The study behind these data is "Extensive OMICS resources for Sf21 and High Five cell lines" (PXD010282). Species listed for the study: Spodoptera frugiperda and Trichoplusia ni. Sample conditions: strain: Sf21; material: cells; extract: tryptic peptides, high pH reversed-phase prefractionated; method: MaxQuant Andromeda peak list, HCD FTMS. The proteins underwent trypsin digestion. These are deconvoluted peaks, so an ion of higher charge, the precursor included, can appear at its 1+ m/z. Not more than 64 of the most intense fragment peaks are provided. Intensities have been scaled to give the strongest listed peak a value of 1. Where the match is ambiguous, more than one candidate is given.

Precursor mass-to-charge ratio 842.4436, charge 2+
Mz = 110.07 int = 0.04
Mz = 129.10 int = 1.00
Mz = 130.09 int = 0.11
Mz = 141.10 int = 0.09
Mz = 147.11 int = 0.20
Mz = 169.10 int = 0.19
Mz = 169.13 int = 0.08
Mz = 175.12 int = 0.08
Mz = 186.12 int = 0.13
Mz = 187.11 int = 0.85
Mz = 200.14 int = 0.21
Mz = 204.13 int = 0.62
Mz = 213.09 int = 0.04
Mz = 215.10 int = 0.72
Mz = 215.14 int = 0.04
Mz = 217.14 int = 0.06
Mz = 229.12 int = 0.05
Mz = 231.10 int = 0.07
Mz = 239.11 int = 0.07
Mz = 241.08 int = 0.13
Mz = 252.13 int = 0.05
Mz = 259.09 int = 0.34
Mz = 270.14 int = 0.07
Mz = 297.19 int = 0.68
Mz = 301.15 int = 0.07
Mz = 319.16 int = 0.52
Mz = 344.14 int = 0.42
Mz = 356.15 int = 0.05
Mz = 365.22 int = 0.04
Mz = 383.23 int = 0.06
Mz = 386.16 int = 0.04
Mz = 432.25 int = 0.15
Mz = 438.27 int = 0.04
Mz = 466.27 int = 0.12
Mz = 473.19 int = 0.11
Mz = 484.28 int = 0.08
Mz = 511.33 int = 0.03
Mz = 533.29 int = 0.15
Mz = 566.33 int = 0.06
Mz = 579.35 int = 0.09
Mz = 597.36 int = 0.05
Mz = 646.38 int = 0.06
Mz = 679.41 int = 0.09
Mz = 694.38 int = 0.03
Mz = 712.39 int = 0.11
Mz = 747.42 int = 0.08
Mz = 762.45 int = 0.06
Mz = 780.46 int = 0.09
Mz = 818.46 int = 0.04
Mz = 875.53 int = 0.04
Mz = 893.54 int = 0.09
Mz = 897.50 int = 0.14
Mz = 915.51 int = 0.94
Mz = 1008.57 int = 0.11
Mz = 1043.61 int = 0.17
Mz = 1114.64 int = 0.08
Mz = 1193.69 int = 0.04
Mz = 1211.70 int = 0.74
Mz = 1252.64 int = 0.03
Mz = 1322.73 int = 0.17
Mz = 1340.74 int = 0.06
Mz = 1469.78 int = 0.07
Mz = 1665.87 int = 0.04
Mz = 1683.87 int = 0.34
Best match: DVEEPAKPATLTIN[Deamidated]GK
Est. probability: 99%
Molecular formula: C73H122N18O27
Calculated mass: 1682.8727 Da
Bond coverage: 14 of 15
Neutral mass: 1682.873 Da
Stretches of unproven order: D1-V2
Matched peaks:
- y1-H2O, 129.10
- y1-NH3, 130.09
- int(PA-CO), 141.10
- y1, 147.11
- int(PA), 169.10
- y2-H2O, 186.12
- a2, 187.11
- int(AK), 200.14
- y2, 204.13
- b2, 215.10
- int(TL), 215.14
- int(VE), 229.12
- int(EE-CO), 231.10
- int(EE-H2O), 241.08
- int(PAT-H2O), 252.13
- int(EE), 259.09
- int(PAT), 270.14
- int(PAK), 297.19
- y3-H2O, 301.15
- y3, 319.16
- b3, 344.14
- int(EEP), 356.15
- int(PATL), 383.23
- y4, 432.25
- b4, 473.19
- int(PATLT), 484.28
- y5, 533.29
- int(PAKPAT), 566.33
- int(PATLTI), 597.36
- y6, 646.38
- y7, 747.42
- y8, 818.46
- y9-H2O, 897.50
- y9, 915.51
- y10, 1043.61
- y11, 1114.64
- y12-H2O, 1193.69
- y12, 1211.70
- b12, 1252.64
- y13-H2O, 1322.73
- y13, 1340.74
- y14, 1469.78
- precursor, 1683.87